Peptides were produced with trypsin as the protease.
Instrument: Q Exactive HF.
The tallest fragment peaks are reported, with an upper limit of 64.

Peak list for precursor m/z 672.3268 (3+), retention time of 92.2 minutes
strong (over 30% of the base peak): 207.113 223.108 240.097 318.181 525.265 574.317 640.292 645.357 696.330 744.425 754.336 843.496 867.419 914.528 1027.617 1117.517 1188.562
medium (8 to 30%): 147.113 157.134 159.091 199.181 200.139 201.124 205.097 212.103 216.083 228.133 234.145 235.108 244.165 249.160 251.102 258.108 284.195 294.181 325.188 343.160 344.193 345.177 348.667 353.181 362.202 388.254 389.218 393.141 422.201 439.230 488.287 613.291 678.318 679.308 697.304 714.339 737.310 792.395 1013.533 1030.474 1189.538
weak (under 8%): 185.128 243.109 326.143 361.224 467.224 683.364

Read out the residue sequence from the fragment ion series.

The neutral mass is 2013.959 Da for the 3+ precursor at m/z 672.3268.

y ions: C-terminus first, starting mass water plus a proton (19.018):
y1 147.113: +128.095 = K
y2 234.145: +87.032 = S
y3 362.202: +128.057 = Q
y4 525.265: +163.063 = Y
y5 640.292: +115.027 = D
y6 754.336: +114.044 = N
y7 867.419: +113.083 = L/I
y8 1030.474: +163.055 = Y
y9 1117.517: +87.043 = S
y10 1188.562: +71.045 = A
Remainder from the last y ion to MH+: 826.40 = an unresolved gap

The b series is read from the N-terminus and starts from a proton (1.007):
b2 258.108: +257.101 = maybe A + W, or C(+57.02) + P, or E + Q; order not shown
b ion 613.291: +355.183 = an unresolved gap
b ion 714.339: +101.048 = T

From b 714.339, y 1188.562 and the neutral mass: 113.07 = L/I

So far the sequence reads (257.101 Da)(355.183 Da)TLASYLNDYQSK, with masses in place of the unread parts. Each L may be isoleucine.

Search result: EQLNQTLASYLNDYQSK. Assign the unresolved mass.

The gap of 257.101 is EQ, calculated 257.101.
The gap of 355.183 is LNQ, calculated 355.186.
Whole peptide: calculated 2013.964 Da, measured 2013.959.

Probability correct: 0.99
Fragment ions: 754.336 is y6 | 867.419 is y7 | 240.097 is b2-H2O | 696.330 is b6-H2O | 525.265 is y4 | 640.292 is y5 | 1117.517 is y9 | 223.108 is internal SY-CO | 1188.562 is y10 | 714.339 is b6 | 234.145 is y2 | 147.113 is y1 | 1030.474 is y8 | 362.202 is y3 | 345.177 is y3-NH3 | 228.133 is internal LN | 353.181 is b3-H2O | 258.108 is b2 | 344.193 is y3-H2O | 737.310 is y6-NH3 | 393.141 is internal NDY | 343.160 is internal LND | 200.139 is internal LN-CO | 157.134 is internal LA-CO | 613.291 is b5 | 251.102 is internal SY | 243.109 is internal NQ | 185.128 is internal LA | 467.224 is b4-H2O
Likely co-fragmented peptide: FGIIAVVAGEGLAK (2+, m/z 672.90): 205.097 is b2 | 318.181 is b3 | 388.254 is y4 | 574.317 is y6 | 645.357 is y7 | 744.425 is y8 | 843.496 is y9 | 914.528 is y10 | 1027.617 is y11